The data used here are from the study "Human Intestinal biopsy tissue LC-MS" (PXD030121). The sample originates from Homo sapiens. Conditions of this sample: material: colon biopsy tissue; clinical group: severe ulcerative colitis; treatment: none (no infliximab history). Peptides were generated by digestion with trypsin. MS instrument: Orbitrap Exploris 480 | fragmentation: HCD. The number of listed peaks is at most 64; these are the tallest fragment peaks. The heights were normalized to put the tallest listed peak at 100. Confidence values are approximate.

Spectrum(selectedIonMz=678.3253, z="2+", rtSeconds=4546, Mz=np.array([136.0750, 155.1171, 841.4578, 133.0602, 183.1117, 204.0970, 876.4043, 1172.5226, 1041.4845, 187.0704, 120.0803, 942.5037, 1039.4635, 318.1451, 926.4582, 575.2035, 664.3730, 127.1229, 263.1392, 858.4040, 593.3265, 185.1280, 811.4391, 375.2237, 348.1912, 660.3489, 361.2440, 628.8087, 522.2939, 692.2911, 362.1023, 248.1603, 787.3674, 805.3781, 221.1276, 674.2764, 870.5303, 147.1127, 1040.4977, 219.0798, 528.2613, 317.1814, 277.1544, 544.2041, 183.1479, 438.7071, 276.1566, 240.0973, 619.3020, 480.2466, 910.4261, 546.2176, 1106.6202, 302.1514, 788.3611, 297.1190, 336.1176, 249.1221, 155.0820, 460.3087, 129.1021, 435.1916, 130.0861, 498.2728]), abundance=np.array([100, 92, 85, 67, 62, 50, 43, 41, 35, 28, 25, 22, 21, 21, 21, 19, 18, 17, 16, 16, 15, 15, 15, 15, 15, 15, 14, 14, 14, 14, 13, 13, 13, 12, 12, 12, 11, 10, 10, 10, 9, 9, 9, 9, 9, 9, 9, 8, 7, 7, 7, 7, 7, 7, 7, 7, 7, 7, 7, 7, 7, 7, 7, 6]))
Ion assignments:
y1 133.0602
y2 204.0970
y3 317.1814
y4 480.2466
y6 664.3730
b6 692.2911
b7 805.3781
b8 876.4043
b9 1039.4635
y2-NH3 187.0704
b2-H2O 240.0973
b3-H2O 297.1190
b5-H2O 575.2035
b6-H2O 674.2764
b7-H2O 787.3674
b7-NH3 788.3611
b8-H2O 858.4040
int GYD 336.1176
int IAY 348.1912
imm(Y) 136.0750
Top hit: EQGYDVIAYLAN
Chance of being right: 0.99
Runners-up: none close
Mods: none | Chemical formula: C61H90N14O21 | Monoisotopic mass: 1354.6405 Da | Error: -3.3 ppm | Bond coverage: 6 of 11 | Protein: Argininosuccinate synthase (ASS1, P00966) | Residues: 26-37 | Measured neutral mass: 1354.636 Da | Stretches of unproven order: E1-V6